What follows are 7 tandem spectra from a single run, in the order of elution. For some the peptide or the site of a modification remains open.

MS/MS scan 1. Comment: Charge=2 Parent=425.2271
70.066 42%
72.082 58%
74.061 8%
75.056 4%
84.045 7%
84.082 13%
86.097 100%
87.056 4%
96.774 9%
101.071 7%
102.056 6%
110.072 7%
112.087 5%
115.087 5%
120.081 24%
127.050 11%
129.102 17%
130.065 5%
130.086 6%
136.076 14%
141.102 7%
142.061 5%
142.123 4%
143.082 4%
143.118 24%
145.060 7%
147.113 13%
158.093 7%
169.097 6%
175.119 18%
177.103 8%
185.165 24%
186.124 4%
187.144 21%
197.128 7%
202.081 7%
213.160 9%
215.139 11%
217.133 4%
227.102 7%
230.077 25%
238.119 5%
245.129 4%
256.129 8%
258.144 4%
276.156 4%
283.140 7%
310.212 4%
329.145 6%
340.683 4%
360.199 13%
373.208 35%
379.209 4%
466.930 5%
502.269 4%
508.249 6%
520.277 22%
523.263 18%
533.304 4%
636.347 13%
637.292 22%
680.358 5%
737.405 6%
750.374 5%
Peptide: VLEEFGR (75%); else anything else (25%)
Assigned peaks: y1 at 175.119; y3 at 379.209; y4 at 508.249; y5 at 637.292; y6 at 750.374; b2 at 213.160; y1-NH3 at 158.093; a2 at 185.165; imm V at 72.082; imm E-H2O at 84.045; imm L/I at 86.097; imm E at 102.056; imm R-NH3 at 112.087; imm F at 120.081

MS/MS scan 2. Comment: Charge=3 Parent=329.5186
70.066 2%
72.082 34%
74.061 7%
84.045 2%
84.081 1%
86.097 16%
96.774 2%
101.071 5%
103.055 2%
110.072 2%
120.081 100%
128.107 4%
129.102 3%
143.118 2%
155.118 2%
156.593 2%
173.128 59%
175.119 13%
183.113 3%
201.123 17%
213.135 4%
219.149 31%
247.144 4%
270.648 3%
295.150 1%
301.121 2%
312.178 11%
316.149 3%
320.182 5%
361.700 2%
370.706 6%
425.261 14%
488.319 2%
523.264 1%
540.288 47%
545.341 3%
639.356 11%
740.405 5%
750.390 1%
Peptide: FVTVDLHR (99%)
Precursor mass error: -0.6 ppm
Assigned peaks: y1 at 175.119; y2 at 312.178; y2++ at 156.593; y3 at 425.261; y3++ at 213.135; y4 at 540.288; y4++ at 270.648; y5 at 639.356; y5++ at 320.182; y6 at 740.405; y6++ at 370.706; b2 at 247.144; y2-NH3 at 295.150; y4-NH3 at 523.264; y6-H2O++ at 361.700; a2 at 219.149; int. VT-CO at 173.128; int. VT-H2O at 183.113; int. VT at 201.123; int. TVD at 316.149; imm V at 72.082; imm T at 74.061; imm L/I at 86.097; imm H at 110.072; imm F at 120.081

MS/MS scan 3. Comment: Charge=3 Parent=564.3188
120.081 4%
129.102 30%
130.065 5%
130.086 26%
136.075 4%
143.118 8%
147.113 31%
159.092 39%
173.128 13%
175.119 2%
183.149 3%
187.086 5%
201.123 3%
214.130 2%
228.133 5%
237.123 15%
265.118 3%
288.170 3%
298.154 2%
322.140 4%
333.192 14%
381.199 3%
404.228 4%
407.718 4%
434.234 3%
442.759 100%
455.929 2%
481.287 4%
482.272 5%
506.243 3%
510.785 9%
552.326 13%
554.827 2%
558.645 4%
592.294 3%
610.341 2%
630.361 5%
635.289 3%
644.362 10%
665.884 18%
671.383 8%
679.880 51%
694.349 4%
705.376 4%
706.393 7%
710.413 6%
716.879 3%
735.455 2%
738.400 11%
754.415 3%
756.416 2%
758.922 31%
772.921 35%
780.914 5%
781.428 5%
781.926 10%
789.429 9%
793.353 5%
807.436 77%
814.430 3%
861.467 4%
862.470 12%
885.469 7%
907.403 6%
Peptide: IPDRLPDGRPAVAWK (99%)
Precursor mass error: +1.8 ppm
Assigned peaks: y1 at 147.113; y2 at 333.192; y3 at 404.228; y6 at 671.383; y8++ at 442.759; y12+++ at 455.929; y14++ at 789.429; b4 at 482.272; b7 at 807.436; b9++ at 510.785; b12++ at 644.362; b13++ at 679.880; b14++ at 772.921; y1-H2O at 129.102; y1-NH3 at 130.086; y14-NH3++ at 780.914; a2 at 183.149; p-NH3+++ at 558.645; int. GR at 214.130; int. PDRLPD at 694.349; imm W at 159.092

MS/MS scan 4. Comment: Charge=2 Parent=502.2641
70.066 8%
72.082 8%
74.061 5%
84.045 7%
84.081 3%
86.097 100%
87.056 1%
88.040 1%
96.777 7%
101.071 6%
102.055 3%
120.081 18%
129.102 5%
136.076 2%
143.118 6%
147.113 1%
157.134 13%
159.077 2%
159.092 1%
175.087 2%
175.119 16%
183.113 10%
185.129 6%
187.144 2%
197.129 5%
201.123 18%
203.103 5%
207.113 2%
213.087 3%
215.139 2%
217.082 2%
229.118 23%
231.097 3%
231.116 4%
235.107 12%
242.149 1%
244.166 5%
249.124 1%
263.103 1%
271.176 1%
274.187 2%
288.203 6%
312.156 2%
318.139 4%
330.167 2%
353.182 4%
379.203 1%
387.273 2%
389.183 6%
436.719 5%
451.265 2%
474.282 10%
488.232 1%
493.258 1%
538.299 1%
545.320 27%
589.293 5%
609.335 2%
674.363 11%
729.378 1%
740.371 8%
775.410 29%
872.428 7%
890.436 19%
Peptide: LDTEAWLR (99%)
Precursor mass error: +0.2 ppm
Assigned peaks: y1 at 175.119; y2 at 288.203; y3 at 474.282; y4 at 545.320; y5 at 674.363; y6 at 775.410; y7 at 890.436; b2 at 229.118; b3 at 330.167; y2-NH3 at 271.176; y6-H2O++ at 379.203; y7-H2O at 872.428; y7-H2O++ at 436.719; b3-H2O at 312.156; a2 at 201.123; p-H2O++ at 493.258; int. TE-CO at 203.103; int. TE-H2O at 213.087; int. DT at 217.082; int. TE at 231.097; imm T at 74.061; imm E-H2O at 84.045; imm L/I at 86.097; imm D at 88.040; imm E at 102.055; imm W at 159.092

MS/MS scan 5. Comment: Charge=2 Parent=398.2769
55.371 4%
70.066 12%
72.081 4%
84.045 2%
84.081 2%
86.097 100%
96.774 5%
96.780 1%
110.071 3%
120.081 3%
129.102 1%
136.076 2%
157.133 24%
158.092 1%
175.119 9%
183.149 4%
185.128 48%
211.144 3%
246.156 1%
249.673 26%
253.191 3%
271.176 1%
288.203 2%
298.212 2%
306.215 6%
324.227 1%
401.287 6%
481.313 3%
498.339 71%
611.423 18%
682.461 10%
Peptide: LALPLLR (90%)
Precursor mass error: +1.8 ppm
Assigned peaks: y1 at 175.119; y2 at 288.203; y3 at 401.287; y4 at 498.339; y4++ at 249.673; y5 at 611.423; y5++ at 306.215; y6 at 682.461; b2 at 185.128; b3 at 298.212; y1-NH3 at 158.092; y2-NH3 at 271.176; y4-NH3 at 481.313; a2 at 157.133; int. LP-CO at 183.149; int. LP at 211.144; int. LPL at 324.227; imm P at 70.066; imm L/I at 86.097

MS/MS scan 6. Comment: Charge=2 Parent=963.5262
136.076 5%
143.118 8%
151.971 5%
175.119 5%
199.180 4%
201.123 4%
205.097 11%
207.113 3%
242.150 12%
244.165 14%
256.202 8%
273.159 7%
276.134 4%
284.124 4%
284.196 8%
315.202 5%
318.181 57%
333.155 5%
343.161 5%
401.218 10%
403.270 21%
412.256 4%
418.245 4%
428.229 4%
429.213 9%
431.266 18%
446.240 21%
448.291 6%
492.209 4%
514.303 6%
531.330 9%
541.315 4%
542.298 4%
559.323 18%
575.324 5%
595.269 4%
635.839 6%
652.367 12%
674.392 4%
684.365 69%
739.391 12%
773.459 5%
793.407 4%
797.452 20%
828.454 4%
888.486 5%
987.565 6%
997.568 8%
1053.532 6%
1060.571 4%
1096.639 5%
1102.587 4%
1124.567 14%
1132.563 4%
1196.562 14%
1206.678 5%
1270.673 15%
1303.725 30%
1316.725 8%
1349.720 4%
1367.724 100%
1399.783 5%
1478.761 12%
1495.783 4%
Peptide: FGLIQPPADVDVVM(ox)IAPK (99%)
Precursor mass error: +2.4 ppm
Assigned peaks: y2 at 244.165; y3 at 315.202; y5 at 575.324; y6 at 674.392; y7 at 773.459; y8 at 888.486; y10 at 1102.587; y12 at 1270.673; y12++ at 635.839; y13 at 1367.724; y13++ at 684.365; y14 at 1495.783; b2 at 205.097; b3 at 318.181; b4 at 431.266; b5 at 559.323; y12-CH4SO at 1206.678; y13-CH4SO at 1303.725; y13-H2O at 1349.720; y13-CH4SO++ at 652.367; y14-NH3 at 1478.761; y14-H2O++ at 739.391; b5-H2O at 541.315; b5-NH3 at 542.298; a4 at 403.270; a5 at 531.330; int. IQ at 242.150; int. PAD at 284.124; int. GLI at 284.196; int. GLIQ at 412.256; int. PPADVD at 595.269

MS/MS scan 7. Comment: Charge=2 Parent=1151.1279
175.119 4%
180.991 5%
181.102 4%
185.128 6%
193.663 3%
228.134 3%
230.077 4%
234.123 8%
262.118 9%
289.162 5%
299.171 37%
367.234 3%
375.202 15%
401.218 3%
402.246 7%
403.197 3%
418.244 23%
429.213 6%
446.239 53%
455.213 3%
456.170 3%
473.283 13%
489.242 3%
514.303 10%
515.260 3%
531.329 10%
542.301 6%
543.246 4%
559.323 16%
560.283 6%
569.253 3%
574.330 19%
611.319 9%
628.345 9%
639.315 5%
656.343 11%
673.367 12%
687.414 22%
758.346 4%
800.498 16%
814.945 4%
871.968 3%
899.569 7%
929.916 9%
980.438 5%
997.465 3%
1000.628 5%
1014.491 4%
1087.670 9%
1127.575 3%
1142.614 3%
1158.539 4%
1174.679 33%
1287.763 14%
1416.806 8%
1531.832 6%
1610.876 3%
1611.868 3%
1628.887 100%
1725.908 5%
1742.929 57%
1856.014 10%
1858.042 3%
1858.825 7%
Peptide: ALNFINPEEISSTVVLTALNR (99%)
Precursor mass error: +1.6 ppm
Assigned peaks: y1 at 175.119; y2 at 289.162; y3 at 402.246; y4 at 473.283; y5 at 574.330; y6 at 687.414; y14 at 1531.832; y15 at 1628.887; y15++ at 814.945; y16 at 1742.929; y16++ at 871.968; y17 at 1856.014; b2 at 185.128; b3 at 299.171; b4 at 446.239; b5 at 559.323; b6 at 673.367; y15-H2O at 1610.876; y15-NH3 at 1611.868; y16-NH3 at 1725.908; b4-NH3 at 429.213; b5-NH3 at 542.301; b6-NH3 at 656.343; a4 at 418.244; a5 at 531.329; p-NH3++ at 1142.614; int. LN at 228.134; int. NF-CO at 234.123; int. NF at 262.118; int. LNF at 375.202; int. NFIN at 489.242

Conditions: Protein digestion was performed with trypsin. Recorded with HCD fragmentation (instrument: Q Exactive).